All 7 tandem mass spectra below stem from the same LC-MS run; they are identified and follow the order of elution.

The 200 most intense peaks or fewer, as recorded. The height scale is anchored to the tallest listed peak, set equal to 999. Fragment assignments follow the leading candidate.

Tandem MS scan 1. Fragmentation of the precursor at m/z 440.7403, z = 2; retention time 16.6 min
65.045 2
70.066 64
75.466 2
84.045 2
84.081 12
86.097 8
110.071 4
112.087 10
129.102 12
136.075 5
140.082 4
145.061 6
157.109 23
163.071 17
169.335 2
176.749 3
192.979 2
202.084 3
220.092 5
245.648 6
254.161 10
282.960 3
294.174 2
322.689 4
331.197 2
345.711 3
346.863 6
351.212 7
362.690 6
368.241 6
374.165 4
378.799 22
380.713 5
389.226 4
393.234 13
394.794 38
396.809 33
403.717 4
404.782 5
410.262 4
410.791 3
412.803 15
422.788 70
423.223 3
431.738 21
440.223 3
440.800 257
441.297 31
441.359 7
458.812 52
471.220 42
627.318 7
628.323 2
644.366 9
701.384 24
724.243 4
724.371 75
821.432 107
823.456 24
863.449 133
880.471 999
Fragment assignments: 163.071 is y2 +SG, 220.092 is y3 +G, 374.165 is y5 +PG, 471.220 is y6 +P, 627.318 is y7 +R, 724.371 is y8 +P, 362.690 is y8^2+, 254.161 is b2 +RP, 410.262 is b3 +R, 331.197 is b6^2+ +PPG, 145.061 is y2-18, 202.084 is y3-18, 393.234 is b3-17, 245.648 is b4-17^2+, 294.174 is b5-17^2+, 644.366 is b6-17, 322.689 is b6-17^2+, 701.384 is b7-17, 431.738 is p-18^2+, 880.471 is p, 70.066 is immonium P, 112.087 is immonium R-17, 628.323 is y7 isotope
Proposed sequence: RPRPPGGSG 0.90
Monoisotopic mass: 879.4675 Da
Bond coverage: 6 of 8
Source protein: Transcription factor SOX-12 (SOX12, O15370)
Taxon: Homo sapiens
Residues whose order the peaks leave open: P5-G6, S8-G9

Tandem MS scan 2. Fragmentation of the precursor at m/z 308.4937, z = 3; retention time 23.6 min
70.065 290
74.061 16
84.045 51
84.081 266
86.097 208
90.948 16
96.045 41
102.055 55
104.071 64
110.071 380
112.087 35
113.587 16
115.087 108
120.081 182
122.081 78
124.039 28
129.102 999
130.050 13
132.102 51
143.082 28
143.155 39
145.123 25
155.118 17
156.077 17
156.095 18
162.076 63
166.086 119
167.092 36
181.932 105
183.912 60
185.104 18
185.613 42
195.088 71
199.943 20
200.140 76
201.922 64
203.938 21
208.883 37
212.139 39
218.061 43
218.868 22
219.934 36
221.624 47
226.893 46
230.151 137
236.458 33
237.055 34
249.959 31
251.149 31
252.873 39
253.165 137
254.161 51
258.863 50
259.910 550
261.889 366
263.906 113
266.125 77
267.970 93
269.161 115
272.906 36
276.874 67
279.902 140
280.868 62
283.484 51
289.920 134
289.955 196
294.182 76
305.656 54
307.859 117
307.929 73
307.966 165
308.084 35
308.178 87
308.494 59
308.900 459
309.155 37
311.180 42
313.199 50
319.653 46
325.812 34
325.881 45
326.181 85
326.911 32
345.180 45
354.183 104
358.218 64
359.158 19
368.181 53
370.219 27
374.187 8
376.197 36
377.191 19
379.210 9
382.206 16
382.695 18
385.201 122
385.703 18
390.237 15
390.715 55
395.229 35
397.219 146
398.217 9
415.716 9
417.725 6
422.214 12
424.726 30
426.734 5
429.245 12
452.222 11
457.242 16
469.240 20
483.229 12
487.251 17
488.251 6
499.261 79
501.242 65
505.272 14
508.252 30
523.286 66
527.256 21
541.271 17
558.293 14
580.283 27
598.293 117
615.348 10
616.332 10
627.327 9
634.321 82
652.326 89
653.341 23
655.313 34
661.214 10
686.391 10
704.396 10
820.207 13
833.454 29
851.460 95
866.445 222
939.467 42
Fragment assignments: 132.102 is y1 +L, 269.161 is y2 +H, 326.181 is y3 +G, 397.219 is y4 +A, 385.201 is y7^2+ +RSE, 866.445 is y8 +P, 311.180 is b3 +GPR, 156.095 is b3^2+, 527.256 is b5 +SE, 598.293 is b6 +A, 655.313 is b7 +G, 251.149 is y2-18, 379.210 is y4-18, 508.252 is y5-18, 376.197 is y7-18^2+, 424.726 is y8-18^2+, 580.283 is b6-18, 499.261 is a5, 308.494 is p^3+, 266.125 is int(AGH), 541.271 is int(PRSEA), 70.065 is immonium P, 84.045 is immonium E-18, 86.097 is immonium L/I, 102.055 is immonium E, 110.071 is immonium H, 112.087 is immonium R-17, 385.703 is y7^2+ isotope
Proposed sequence: GPRSEAGHL 0.99
Monoisotopic mass: 922.4621 Da
Bond coverage: 7 of 8
Source protein: Histone-lysine N-methyltransferase 2D (KMT2D, O14686)
Taxon: Homo sapiens
Residues whose order the peaks leave open: S4-E5

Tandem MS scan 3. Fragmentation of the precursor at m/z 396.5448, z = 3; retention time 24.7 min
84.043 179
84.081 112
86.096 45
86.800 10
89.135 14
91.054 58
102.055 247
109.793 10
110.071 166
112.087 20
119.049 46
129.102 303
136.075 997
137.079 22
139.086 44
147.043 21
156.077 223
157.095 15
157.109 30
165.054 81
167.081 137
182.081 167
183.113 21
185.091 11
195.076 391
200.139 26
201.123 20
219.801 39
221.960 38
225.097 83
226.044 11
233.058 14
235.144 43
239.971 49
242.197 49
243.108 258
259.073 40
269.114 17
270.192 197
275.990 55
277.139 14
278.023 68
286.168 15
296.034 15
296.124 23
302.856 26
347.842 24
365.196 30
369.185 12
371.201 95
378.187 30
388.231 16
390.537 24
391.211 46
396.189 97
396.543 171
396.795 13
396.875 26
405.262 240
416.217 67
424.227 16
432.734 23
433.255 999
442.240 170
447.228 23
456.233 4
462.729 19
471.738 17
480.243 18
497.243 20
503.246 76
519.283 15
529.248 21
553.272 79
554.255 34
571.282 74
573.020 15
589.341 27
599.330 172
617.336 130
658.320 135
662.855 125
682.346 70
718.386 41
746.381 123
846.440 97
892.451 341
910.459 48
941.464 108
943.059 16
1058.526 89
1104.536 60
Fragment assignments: 156.077 is y1 +H, 243.108 is y2 +S, 371.201 is y3 +K, 442.240 is y4 +A, 571.282 is y5 +E, 658.320 is y6 +S, 378.187 is y7^2+ +P, 270.192 is b2 +RL, 433.255 is b3 +Y, 617.336 is b5 +PS, 746.381 is b6 +E, 225.097 is y2-18, 424.227 is y4-18, 553.272 is y5-18, 554.255 is y5-17, 277.139 is y5-18^2+, 369.185 is y7-18^2+, 599.330 is b5-18, 242.197 is a2, 405.262 is a3, 589.341 is a5, 718.386 is a6, 390.537 is p-18^3+, 396.543 is p^3+, 157.095 is int(PS-28), 167.081 is int(PS-18), 185.091 is int(PS), 200.139 is int(AK), 84.043 is immonium E-18, 84.081 is immonium K-17, 86.096 is immonium L/I, 102.055 is immonium E, 110.071 is immonium H, 112.087 is immonium R-17, 136.075 is immonium Y, 137.079 is immonium Y isotope, 396.875 is p^3+ isotope
Proposed sequence: RLYPSEAKSH 0.99
Monoisotopic mass: 1186.6095 Da
Bond coverage: 8 of 9
Source protein: NGFI-A-binding protein 1 (NAB1, Q13506)
Taxon: Homo sapiens
Residues whose order the peaks leave open: R1-L2

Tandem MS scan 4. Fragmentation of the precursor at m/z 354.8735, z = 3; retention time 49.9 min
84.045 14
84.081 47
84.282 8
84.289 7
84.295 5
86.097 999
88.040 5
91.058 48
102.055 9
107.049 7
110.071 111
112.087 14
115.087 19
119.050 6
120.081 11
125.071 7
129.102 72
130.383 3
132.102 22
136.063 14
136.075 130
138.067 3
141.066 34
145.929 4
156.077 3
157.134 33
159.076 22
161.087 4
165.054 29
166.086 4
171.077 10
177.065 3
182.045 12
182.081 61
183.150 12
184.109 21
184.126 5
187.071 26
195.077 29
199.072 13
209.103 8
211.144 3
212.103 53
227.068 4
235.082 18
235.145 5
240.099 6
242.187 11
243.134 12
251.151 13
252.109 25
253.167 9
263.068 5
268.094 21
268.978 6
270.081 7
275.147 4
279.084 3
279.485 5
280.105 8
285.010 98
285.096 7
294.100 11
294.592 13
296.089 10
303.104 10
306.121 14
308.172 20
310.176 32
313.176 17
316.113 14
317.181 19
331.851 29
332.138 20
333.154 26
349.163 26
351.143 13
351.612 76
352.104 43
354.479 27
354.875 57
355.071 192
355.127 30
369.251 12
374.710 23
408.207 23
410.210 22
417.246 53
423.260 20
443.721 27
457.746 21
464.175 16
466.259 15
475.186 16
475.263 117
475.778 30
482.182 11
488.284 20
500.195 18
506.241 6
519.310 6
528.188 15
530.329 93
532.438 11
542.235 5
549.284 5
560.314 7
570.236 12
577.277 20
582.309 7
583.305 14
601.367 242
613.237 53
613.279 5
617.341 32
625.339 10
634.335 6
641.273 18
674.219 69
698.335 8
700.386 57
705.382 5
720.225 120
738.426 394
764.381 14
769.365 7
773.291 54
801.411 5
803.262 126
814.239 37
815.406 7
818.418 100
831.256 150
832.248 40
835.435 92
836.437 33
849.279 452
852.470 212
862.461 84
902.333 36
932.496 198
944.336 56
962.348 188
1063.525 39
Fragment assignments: 132.102 is y1 +L, 417.246 is y3 +RE, 530.329 is y4 +I, 601.367 is y5 +A, 738.426 is y6 +H, 852.470 is y7 +N, 475.263 is y8^2+ +P, 317.181 is y8^3+, 211.144 is b2 +LP, 466.259 is b8^2+, 243.134 is y2-18, 835.435 is y7-17, 932.496 is y8-17, 457.746 is b8-17^2+, 183.150 is a2, 354.875 is p^3+, 184.109 is int(PN-28), 209.103 is int(HA), 212.103 is int(PN), 252.109 is int(NH), 349.163 is int(PNH), 84.045 is immonium E-18, 86.097 is immonium L/I, 102.055 is immonium E, 110.071 is immonium H, 112.087 is immonium R-17, 836.437 is y7-17 isotope
Proposed sequence: LPNHAIREL 0.99
Monoisotopic mass: 1061.5982 Da
Bond coverage: 7 of 8
Source protein: General transcription factor II-I repeat domain-containing protein 1 (GTF2IRD1, Q9UHL9)
Taxon: Homo sapiens
Residues whose order the peaks leave open: R7-E8

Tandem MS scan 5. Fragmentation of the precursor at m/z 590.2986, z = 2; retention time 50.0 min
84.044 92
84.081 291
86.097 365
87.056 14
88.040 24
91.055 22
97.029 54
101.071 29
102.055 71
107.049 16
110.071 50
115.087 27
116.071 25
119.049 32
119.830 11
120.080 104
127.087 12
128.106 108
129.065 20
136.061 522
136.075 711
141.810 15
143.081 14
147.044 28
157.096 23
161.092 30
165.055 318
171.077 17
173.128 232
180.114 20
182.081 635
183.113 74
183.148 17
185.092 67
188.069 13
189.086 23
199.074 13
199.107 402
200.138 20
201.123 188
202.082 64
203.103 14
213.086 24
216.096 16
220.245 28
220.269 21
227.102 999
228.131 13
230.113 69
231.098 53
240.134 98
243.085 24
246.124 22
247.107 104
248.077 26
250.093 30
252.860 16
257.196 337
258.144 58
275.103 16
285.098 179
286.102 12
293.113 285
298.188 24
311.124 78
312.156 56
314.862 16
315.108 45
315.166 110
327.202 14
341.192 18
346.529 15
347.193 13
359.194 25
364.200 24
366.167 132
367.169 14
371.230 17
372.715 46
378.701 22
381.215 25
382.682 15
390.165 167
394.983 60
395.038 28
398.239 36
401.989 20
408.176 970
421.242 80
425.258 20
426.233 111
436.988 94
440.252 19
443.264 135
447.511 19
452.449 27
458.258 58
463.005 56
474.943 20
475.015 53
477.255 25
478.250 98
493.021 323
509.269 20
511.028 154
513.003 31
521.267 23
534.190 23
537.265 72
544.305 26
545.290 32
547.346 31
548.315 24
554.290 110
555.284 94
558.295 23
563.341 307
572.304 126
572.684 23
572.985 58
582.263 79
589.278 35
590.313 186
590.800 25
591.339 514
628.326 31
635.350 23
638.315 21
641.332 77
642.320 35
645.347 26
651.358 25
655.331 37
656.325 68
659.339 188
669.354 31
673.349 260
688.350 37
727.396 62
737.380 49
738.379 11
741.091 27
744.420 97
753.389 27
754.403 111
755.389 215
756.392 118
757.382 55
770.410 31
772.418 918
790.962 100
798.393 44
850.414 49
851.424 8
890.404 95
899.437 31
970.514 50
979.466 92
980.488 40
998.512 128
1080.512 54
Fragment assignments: 182.081 is y1 +Y, 311.124 is y2 +E, 408.176 is y3 +P, 521.267 is y4 +L, 850.414 is y7 +KSN, 979.466 is y8 +E, 1080.512 is y9 +T, 201.123 is b2 +VT, 458.258 is b4 +EK, 545.290 is b5 +S, 659.339 is b6 +N, 772.418 is b7 +L, 998.512 is b9 +PE, 293.113 is y2-18, 390.165 is y3-18, 183.113 is b2-18, 312.156 is b3-18, 440.252 is b4-18, 641.332 is b6-18, 642.320 is b6-17, 754.403 is b7-18, 755.389 is b7-17, 426.233 is b8-18^2+, 980.488 is b9-18, 173.128 is a2, 744.420 is a7, 970.514 is a9, 199.107 is int(PE-28), 202.082 is int(SN), 203.103 is int(TE-28), 213.086 is int(TE-18), 227.102 is int(PE), 231.098 is int(TE), 240.134 is int(EK-18), 258.144 is int(EK), 315.166 is int(SNL), 359.194 is int(TEK), 84.044 is immonium E-18, 84.081 is immonium K-17, 86.097 is immonium L/I, 87.056 is immonium N, 102.055 is immonium E, 136.075 is immonium Y, 756.392 is b7-17 isotope, 851.424 is y7 isotope
Proposed sequence: VTEKSNLPEY 0.99
Monoisotopic mass: 1178.5819 Da
Bond coverage: 9 of 9
Source protein: Dystonin (DST, Q03001)
Taxon: Homo sapiens
Residues whose order the peaks leave open: none

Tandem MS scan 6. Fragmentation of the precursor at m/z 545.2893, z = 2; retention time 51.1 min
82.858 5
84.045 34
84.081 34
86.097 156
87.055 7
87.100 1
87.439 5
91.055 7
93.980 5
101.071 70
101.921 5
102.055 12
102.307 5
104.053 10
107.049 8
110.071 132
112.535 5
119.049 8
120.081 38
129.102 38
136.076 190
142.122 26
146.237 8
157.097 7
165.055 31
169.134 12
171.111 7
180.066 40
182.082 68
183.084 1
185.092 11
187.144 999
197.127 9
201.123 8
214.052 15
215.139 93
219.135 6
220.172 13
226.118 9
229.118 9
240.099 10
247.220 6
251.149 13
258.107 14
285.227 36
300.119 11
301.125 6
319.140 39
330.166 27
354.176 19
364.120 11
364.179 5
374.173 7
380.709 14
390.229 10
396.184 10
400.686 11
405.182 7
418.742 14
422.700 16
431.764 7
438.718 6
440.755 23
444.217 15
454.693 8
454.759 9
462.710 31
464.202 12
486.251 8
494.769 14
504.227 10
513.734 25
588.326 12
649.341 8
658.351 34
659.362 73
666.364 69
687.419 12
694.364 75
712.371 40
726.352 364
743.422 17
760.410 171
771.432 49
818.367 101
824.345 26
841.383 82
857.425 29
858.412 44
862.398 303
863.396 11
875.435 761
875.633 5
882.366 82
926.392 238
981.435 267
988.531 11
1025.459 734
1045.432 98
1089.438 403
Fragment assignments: 182.082 is y1 +Y, 319.140 is y2 +H, 588.326 is y4 +RL, 659.362 is y5 +A, 760.410 is y6 +T, 380.709 is y6^2+, 875.435 is y7 +D, 988.531 is y8 +I, 494.769 is y8^2+, 215.139 is b2 +TI, 330.166 is b3 +D, 658.351 is b6 +TAR, 771.432 is b7 +L, 857.425 is y7-18, 858.412 is y7-17, 486.251 is y8-17^2+, 197.127 is b2-18, 187.144 is a2, 201.123 is int(ID-28), 229.118 is int(ID), 251.149 is int(LH), 444.217 is int(DTAR), 86.097 is immonium L/I, 110.071 is immonium H, 136.076 is immonium Y, 87.100 is immonium L/I isotope, 183.084 is y1 isotope
Proposed sequence: TIDTARLHY 0.99
Monoisotopic mass: 1088.5615 Da
Bond coverage: 8 of 8
Source protein: HEAT repeat-containing protein 5B (HEATR5B, Q9P2D3)
Taxon: Homo sapiens
Residues whose order the peaks leave open: none

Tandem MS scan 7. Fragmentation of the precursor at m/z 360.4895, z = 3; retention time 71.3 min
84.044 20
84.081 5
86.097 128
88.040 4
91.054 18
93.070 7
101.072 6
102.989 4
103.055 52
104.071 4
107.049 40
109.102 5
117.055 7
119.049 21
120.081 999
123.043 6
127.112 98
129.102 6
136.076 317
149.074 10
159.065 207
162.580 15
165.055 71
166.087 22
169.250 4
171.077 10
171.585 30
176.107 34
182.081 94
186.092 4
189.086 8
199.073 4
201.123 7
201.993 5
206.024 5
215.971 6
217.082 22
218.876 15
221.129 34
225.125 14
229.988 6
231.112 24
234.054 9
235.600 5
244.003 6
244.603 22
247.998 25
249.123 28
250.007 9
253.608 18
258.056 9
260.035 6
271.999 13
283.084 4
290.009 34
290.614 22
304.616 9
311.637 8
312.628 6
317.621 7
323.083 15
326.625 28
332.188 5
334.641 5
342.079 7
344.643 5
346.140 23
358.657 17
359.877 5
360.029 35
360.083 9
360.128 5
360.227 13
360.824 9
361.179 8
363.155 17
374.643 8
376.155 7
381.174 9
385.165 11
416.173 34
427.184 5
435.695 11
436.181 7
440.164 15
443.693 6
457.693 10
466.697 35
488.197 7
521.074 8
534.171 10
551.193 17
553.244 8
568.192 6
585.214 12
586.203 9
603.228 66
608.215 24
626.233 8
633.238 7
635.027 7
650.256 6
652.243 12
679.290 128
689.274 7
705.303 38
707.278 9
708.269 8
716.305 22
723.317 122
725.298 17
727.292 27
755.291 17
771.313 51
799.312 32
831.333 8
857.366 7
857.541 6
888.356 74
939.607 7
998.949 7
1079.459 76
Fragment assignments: 182.081 is y1 +Y, 440.164 is y3 +EE, 553.244 is y4 +L, 716.305 is y5 +Y, 831.333 is y6 +D, 249.123 is b2 +FT, 231.112 is b2-18, 346.140 is b3-18, 221.129 is a2, 1079.459 is p, 189.086 is int(TD-28), 199.073 is int(TD-18), 217.082 is int(TD), 84.044 is immonium E-18, 86.097 is immonium L/I, 88.040 is immonium D, 120.081 is immonium F, 136.076 is immonium Y
Proposed sequence: FTDYLEEY 0.90
Monoisotopic mass: 1078.4495 Da
Bond coverage: 5 of 7
Source protein: Cysteine protease ATG4A (ATG4A, Q8WYN0)
Taxon: Homo sapiens
Residues whose order the peaks leave open: F1-T2

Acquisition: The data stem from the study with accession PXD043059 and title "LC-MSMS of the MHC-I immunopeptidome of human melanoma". The sample material stems from Homo sapiens. Experimental condition: extract: MHC class I immunoprecipitated peptides. These peptides were analyzed without prior protease digestion. The measurements were made on orbitrap.